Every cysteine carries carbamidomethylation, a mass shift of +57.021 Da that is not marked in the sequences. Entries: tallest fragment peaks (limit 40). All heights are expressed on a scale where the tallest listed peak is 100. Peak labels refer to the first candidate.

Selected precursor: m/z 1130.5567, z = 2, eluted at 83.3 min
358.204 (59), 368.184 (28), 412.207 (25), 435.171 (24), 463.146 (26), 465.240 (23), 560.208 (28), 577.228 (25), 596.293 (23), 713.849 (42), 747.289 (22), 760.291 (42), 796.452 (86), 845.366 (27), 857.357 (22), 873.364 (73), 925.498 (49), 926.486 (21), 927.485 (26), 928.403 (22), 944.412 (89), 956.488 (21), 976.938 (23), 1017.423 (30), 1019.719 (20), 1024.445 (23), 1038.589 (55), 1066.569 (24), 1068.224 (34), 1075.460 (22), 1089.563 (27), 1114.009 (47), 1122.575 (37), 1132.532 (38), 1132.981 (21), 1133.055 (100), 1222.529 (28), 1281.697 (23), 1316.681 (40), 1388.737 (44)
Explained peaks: 358.204 -> y3 +PNK, 796.452 -> y7, 925.498 -> y8 +E, 1038.589 -> y9 +L, 1316.681 -> y11 +MF, 956.488 -> y17^2+, 560.208 -> b5, 760.291 -> b7 +AE, 873.364 -> b8 +I, 944.412 -> b9 +A, 1075.460 -> b10 +M, 1222.529 -> b11 +F
Best hit: CTSNPAEIAMFLEPLDLPNK - 0.99
Elemental formula: C99H158N24O32S2; Explained intensity: 41%; Bonds covered: 10 of 19; Taxon: Homo sapiens; Measured neutral mass: 2259.099 Da; Stretches of unproven order: C1-S3, N4-P5, A6-E7, P14-L17, P18-K20

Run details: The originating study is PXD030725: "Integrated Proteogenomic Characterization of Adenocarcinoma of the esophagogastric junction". Derived from Homo sapiens. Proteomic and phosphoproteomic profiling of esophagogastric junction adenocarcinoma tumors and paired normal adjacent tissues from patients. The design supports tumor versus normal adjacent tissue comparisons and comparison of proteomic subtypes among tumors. Experimental condition: material: esophagogastric junction tissue. The peptides come from proteins digested with trypsin. MS instrument: autoflex.